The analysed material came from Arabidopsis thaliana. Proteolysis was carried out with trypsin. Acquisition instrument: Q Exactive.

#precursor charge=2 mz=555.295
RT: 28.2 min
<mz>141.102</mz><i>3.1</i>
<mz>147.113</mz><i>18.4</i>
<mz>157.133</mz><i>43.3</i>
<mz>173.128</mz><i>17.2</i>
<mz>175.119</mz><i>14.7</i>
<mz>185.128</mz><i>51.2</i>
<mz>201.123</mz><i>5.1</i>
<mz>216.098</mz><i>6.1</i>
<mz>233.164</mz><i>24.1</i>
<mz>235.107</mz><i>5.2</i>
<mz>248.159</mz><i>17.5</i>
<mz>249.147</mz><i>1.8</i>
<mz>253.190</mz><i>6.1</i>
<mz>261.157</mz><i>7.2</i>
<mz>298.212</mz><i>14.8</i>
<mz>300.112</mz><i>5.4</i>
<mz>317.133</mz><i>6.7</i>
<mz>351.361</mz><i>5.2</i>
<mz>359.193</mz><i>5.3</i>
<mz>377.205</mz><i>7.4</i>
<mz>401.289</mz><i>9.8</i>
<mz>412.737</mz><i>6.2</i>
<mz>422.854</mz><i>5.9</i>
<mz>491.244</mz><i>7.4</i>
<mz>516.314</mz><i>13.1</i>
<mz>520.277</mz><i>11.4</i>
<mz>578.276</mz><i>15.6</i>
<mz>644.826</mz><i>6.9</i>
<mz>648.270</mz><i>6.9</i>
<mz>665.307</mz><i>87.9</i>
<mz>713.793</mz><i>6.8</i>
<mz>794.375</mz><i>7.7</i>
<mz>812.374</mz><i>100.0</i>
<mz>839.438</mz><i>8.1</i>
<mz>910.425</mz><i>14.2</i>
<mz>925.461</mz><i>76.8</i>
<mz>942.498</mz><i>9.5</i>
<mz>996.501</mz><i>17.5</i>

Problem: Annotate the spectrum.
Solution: 812.374 (y7), 665.307 (y6), 925.461 (y8), 185.128 (b2), 157.133 (a2), 233.164 (internal LF-28), 147.113 (y1), 996.501 (y9), 248.159 (y2), 578.276 (y5), 298.212 (b3), 794.375 (y7-18), 377.205 (y3), 491.244 (y4), 261.157 (internal LF), 359.193 (y3-18), 235.107 (internal FS)

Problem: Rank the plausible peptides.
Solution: LALFSSNETK (99%)